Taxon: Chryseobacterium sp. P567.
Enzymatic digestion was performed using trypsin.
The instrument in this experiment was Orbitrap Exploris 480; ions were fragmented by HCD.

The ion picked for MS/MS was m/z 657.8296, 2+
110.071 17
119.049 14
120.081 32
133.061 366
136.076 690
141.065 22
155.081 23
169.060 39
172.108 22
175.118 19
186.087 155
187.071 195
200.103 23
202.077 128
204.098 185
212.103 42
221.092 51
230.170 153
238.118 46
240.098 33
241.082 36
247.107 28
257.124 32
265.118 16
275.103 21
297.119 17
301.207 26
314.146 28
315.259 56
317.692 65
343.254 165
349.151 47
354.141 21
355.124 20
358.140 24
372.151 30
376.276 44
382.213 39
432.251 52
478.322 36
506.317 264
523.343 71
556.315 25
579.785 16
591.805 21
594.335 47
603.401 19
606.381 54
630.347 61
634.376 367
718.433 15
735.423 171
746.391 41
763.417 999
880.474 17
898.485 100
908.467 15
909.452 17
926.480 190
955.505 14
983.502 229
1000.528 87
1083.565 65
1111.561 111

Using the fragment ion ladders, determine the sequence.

In neutral form, the 2+ precursor at m/z 657.8296 has a mass of 1313.645 Da.

Here is the b series, read from the N-terminus and starting from a proton (1.007):
b1 343.254: +342.247 = L/I with the terminal +229.16
b2 506.317: +163.063 = Y
b3 634.376: +128.059 = Q
b4 763.417: +129.041 = E
b5 926.480: +163.063 = Y
b6 983.502: +57.022 = G
b7 1111.561: +128.059 = Q
Delta (MH+ - H2O - last b): 185.08 = a gap that could be A + N, or G + Q

Combined: [+229.1629]-LYQEYGQ<185.08>. These steps give only the mass of each gap. L = Leu or Ile.

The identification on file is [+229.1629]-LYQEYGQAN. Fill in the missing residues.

AN accounts for the 185.08 gap (calc. 185.080).
The peptide's calculated mass is 1313.645 Da.

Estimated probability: 99%
Fragment matches:
* 133.061 = y_1
* 136.076 = imm Y
* 172.108 = internal-QA-CO
* 186.087 = y_2-H2O
* 187.071 = y_2-NH3
* 200.103 = internal-QA
* 204.098 = y_2
* 221.092 = internal-YG
* 230.170 = cleaved tag
* 257.124 = internal-GQA
* 314.146 = y_3-H2O
* 315.259 = a_1
* 343.254 = b_1
* 349.151 = internal-YGQ
* 372.151 = y_4-NH3
* 478.322 = a_2
* 506.317 = b_2
* 606.381 = a_3
* 634.376 = b_3
* 735.423 = a_4
* 746.391 = b_4-NH3
* 763.417 = b_4
* 898.485 = a_5
* 908.467 = b_5-H2O
* 909.452 = b_5-NH3
* 926.480 = b_5
* 955.505 = a_6
* 983.502 = b_6
* 1083.565 = a_7
* 1111.561 = b_7